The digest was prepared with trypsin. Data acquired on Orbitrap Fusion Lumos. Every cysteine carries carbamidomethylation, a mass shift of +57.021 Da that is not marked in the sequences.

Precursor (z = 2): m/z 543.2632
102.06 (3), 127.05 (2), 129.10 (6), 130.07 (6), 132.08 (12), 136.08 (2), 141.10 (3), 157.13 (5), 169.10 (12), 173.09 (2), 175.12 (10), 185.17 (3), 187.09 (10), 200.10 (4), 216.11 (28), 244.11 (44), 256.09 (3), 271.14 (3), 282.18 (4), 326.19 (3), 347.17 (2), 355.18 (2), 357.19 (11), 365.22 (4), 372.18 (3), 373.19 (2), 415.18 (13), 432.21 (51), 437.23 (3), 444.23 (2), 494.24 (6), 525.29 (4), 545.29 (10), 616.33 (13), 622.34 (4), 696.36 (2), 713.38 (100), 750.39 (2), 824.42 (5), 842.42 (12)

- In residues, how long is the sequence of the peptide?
  Residue count: 9.

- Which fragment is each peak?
  175.12: y1 +R; 432.21: y3 +PC; 545.29: y4 +I; 616.33: y5 +A; 713.38: y6 +P; 357.19: y6^2+; 842.42: y7 +E; 244.11: b2 +GW; 415.18: y3-NH3; 696.36: y6-NH3; 824.42: y7-H2O; 216.11: a2; 141.10: int. PA-CO; 169.10: int. PA; 282.18: int. PAI; 102.06: immonium E

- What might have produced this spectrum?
  GWEPAIPCR - high, 99%

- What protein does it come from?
  Complement factor H isoform X1 (CFH, A0A6P9ETT6), residues 76 to 84.

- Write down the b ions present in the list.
  b2.